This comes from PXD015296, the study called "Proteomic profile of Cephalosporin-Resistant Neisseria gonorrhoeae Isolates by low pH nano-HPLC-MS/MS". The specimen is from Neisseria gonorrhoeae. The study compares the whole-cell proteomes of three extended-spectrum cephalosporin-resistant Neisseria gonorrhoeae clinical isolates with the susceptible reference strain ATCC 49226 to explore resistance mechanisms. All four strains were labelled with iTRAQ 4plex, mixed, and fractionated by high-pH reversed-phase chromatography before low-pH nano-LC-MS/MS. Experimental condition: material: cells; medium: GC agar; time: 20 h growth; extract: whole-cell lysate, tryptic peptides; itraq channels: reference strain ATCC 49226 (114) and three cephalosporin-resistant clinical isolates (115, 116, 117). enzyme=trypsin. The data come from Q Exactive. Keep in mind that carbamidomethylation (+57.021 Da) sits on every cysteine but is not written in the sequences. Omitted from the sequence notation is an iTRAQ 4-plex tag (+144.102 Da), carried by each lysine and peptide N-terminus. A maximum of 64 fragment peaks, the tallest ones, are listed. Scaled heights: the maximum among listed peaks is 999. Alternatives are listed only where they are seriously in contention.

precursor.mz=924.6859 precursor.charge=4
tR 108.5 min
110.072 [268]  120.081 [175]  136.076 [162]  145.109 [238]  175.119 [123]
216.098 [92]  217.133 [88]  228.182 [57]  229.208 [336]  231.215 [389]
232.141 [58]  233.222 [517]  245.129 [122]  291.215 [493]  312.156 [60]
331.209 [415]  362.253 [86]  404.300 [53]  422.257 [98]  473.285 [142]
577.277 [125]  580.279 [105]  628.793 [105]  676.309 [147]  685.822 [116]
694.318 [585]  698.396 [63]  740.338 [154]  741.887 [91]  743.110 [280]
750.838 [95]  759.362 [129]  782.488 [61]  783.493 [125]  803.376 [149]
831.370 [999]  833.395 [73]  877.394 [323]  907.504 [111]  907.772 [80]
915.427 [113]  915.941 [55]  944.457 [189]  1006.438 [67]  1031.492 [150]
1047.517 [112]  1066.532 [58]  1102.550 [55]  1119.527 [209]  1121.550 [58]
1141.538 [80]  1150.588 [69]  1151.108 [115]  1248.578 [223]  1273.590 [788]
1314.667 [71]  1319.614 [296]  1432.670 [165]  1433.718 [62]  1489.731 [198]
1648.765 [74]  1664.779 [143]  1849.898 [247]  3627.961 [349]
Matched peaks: [(831.370, "b(6)"), (1273.590, "b(10)"), (694.318, "b(5)"), (331.209, "y(3)"), (877.394, "y(7)"), (1319.614, "y(11)"), (110.072, "imm(H)"), (145.109, "tag ion"), (1248.578, "y(10)"), (1119.527, "y(9)"), (944.457, "b(7)"), (120.081, "imm(F)"), (1432.670, "y(12)"), (136.076, "imm(Y)"), (740.338, "y(6)"), (1031.492, "b(8)"), (803.376, "a(6)"), (676.309, "b(5)-H2O"), (1664.779, "b(13)"), (759.362, "b(12) 2+"), (577.277, "y(5)"), (175.119, "y(1)"), (245.129, "int(PF)"), (685.822, "b(11) 2+"), (628.793, "b(10)-NH3 2+"), (580.279, "b(9) 2+"), (750.838, "b(12)-NH3 2+"), (216.098, "int(SQ)"), (217.133, "int(PF-CO)"), (1141.538, "b(29) 3+"), (1006.438, "y(8)")]
Peptide: FEGSEHISQNPFFAANQSQIAELEHYMDGVR 99%
PTMs: only the fixed ones | Error: -2.4 ppm | Protein: Chorismate synthase (aroC, Q5F756) | Position in protein: 167-197 | Species: Neisseria gonorrhoeae | Precursor neutral mass: 3694.714 Da | Residues whose order the peaks leave open: F1-E5, A14-Q19, M27-D28